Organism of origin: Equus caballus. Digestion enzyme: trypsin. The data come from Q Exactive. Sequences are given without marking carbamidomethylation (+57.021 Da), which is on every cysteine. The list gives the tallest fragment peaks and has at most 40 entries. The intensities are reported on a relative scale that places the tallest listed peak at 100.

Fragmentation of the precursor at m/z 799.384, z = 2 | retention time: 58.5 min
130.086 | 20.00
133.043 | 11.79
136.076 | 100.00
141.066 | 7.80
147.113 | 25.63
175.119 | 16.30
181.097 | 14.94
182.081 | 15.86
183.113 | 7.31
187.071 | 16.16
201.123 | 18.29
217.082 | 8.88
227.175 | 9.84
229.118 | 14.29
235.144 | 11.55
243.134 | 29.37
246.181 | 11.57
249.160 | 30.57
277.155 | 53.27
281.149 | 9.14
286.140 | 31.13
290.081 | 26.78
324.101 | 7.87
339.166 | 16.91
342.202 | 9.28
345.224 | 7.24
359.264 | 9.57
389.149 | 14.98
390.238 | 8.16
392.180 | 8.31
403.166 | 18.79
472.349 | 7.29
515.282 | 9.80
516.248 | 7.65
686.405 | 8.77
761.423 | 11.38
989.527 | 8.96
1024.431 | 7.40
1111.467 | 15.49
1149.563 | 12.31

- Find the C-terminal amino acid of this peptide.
  Lysine, K.

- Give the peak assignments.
  147.113 y1 +K, 246.181 y2 +V, 359.264 y3 +L, 472.349 y4 +L, 761.423 y6 +CE, 989.527 y8 +EV, 1149.563 y9 +C, 187.071 b2 +AD, 286.140 b3 +V, 130.086 y1-NH3, 389.149 internal CEV, 403.166 internal CEL, 516.248 internal CELL, 133.043 imm. C(cam), 136.076 imm. Y

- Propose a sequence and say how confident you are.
  #1 ADVYCEVCELLVK (near certain)